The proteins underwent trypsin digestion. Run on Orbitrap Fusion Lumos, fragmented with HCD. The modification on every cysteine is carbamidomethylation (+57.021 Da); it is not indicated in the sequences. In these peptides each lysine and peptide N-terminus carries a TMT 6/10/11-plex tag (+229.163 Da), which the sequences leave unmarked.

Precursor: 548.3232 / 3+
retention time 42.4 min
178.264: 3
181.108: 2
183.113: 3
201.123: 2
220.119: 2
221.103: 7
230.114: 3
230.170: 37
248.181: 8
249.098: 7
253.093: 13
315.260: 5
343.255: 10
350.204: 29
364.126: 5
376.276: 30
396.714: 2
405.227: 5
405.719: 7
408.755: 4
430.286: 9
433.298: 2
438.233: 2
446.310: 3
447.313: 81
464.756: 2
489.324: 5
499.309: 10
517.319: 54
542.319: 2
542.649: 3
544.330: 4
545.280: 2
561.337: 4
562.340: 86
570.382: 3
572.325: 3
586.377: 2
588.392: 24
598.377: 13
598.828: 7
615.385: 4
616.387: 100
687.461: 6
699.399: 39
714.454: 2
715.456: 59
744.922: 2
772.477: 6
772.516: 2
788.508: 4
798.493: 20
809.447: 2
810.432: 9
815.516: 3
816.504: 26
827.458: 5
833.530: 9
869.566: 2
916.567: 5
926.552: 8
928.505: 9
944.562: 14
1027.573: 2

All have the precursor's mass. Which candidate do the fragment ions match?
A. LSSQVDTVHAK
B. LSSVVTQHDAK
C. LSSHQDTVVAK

B, sequence LSSVVTQHDAK. Matched fragment ions of the b and y series: 6 for A, 17 for B and 6 for C.

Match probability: 99%
Ion assignments:
| m/z | ion |
|---|---|
| 183.113 | int(VT-H2O) |
| 201.123 | int(VT) |
| 230.114 | int(TQ) |
| 230.170 | intact tag |
| 253.093 | int(HD) |
| 315.260 | a1 |
| 343.255 | b1 |
| 350.204 | y4^2 |
| 376.276 | y1 |
| 405.227 | y5-H2O^2 |
| 405.719 | y5-NH3^2 |
| 430.286 | b2 |
| 447.313 | y2 |
| 464.756 | y6^2 |
| 489.324 | a3 |
| 499.309 | b3-H2O |
| 517.319 | b3 |
| 542.319 | p-H2O^3 |
| 542.649 | p-NH3^3 |
| 544.330 | y3-H2O |
| 562.340 | y3 |
| 588.392 | a4 |
| 598.377 | b4-H2O |
| 598.828 | b9^2 |
| 616.387 | b4 |
| 687.461 | a5 |
| 699.399 | y4 |
| 715.456 | b5 |
| 788.508 | a6 |
| 798.493 | b6-H2O |
| 809.447 | y5-H2O |
| 810.432 | y5-NH3 |
| 816.504 | b6 |
| 827.458 | y5 |
| 916.567 | a7 |
| 926.552 | b7-H2O |
| 928.505 | y6 |
| 944.562 | b7 |
| 1027.573 | y7 |